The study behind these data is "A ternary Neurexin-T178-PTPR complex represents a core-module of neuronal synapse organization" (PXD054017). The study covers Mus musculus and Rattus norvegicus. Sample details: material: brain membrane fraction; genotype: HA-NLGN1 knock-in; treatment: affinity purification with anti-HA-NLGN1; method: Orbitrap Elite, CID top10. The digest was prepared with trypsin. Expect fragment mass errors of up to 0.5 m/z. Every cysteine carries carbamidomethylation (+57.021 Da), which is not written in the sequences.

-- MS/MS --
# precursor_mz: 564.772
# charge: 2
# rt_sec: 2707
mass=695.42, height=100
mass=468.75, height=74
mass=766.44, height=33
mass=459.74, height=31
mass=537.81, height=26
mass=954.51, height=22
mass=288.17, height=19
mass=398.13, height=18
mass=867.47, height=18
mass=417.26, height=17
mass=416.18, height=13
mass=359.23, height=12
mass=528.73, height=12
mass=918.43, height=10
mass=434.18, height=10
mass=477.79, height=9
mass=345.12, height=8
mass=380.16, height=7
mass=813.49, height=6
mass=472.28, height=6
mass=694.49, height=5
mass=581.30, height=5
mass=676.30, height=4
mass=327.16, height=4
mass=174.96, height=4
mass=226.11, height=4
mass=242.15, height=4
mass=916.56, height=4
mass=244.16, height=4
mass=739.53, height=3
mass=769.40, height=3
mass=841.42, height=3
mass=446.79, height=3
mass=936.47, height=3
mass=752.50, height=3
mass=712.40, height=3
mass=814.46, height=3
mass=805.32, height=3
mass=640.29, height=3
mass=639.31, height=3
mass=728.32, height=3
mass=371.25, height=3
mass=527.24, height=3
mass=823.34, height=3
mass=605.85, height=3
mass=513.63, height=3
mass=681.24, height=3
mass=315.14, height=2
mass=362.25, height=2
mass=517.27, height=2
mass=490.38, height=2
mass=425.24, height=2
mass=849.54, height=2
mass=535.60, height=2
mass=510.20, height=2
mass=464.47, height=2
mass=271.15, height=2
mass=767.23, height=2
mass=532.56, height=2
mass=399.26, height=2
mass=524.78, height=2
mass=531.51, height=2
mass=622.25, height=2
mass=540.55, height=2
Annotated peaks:
y2 +LR	288.17
y3 +E	417.26
y5 +FM	695.42
y6 +A	766.44
y7 +T	867.47
y8 +S	954.51
y8 2+	477.79
b5	434.18
b6 +F	581.30
b7 +M	712.40
b8 +E	841.42
y7-H2O	849.54
y8-H2O 2+	468.75
b3-H2O	244.16
b4-H2O	345.12
b5-H2O	416.18
b8-H2O	823.34
Proposed sequence: SSSTAFMELR
How sure: near certain
Calculated mass: 1127.5281 Da; Bonds covered: 7 of 9; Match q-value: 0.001; Residues the ladder does not order: L9-R10